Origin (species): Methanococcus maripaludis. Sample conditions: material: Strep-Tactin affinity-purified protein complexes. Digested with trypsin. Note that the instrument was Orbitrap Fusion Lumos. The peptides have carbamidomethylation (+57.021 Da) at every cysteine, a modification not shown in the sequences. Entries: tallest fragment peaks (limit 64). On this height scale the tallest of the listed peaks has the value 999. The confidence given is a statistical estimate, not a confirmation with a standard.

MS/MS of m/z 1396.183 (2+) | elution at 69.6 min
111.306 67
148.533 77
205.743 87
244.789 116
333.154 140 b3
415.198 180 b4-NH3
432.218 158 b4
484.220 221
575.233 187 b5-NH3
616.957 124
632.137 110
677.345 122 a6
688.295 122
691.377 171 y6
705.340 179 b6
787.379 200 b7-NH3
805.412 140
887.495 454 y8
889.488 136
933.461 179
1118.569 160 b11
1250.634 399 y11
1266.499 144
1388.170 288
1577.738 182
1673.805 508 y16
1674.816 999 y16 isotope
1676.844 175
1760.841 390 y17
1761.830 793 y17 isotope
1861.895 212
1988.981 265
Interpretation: QGFVCIVGAVSPPGGDFSEPVTSNTLR
Match probability: 90%
Could also be: n/a
Modified residues: only the fixed ones
Molecular formula: C122H191N33O40S
Calculated monoisotopic mass: 2790.3647 Da
Explained intensity: 66%
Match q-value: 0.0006
From protein: A-type ATP synthase subunit A (atpA, Q6LYE7)
Position in protein: 381-407
Species: Methanococcus maripaludis
Measured neutral mass: 2790.351 Da
Order not shown by the fragments: Q1-F3, C5-I6, V7-V10, P12-D16, F17-E19, P20-V21, T22-R27